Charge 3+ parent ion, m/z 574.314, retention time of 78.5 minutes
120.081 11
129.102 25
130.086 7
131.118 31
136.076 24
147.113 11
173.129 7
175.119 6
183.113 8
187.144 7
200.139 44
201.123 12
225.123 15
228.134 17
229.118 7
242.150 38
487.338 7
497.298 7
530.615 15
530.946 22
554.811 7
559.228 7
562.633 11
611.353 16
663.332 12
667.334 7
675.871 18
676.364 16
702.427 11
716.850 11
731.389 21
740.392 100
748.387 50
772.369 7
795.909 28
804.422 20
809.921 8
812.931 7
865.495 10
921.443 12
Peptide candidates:
1) LQEELDKYSQALRK (99%)
Calculated mass: 1719.9155 Da
Share of listed intensity explained: 61%
Backbone bonds with an ion: 10 of 13
Order not fixed by the main ion series: S9-Q10, A11-R13
Peak identities: 147.113 -> y1, 487.338 -> y4, 702.427 -> y6, 865.495 -> y7, 497.298 -> y8++, 554.811 -> y9++, 611.353 -> y10++, 675.871 -> y11++, 740.392 -> y12++, 804.422 -> y13++, 242.150 -> b2, 129.102 -> y1-H2O, 130.086 -> y1-NH3, 200.139 -> y3-NH3++, 731.389 -> y12-H2O++, 795.909 -> y13-NH3++, 225.123 -> b2-NH3, 201.123 -> internal LD-CO, 229.118 -> internal LD, 136.076 -> immonium Y

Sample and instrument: The sample comes from Homo sapiens. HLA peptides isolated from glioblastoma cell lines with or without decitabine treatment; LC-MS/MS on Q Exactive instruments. Sample details: material: glioblastoma cell line cells. Fragmentation method: HCD.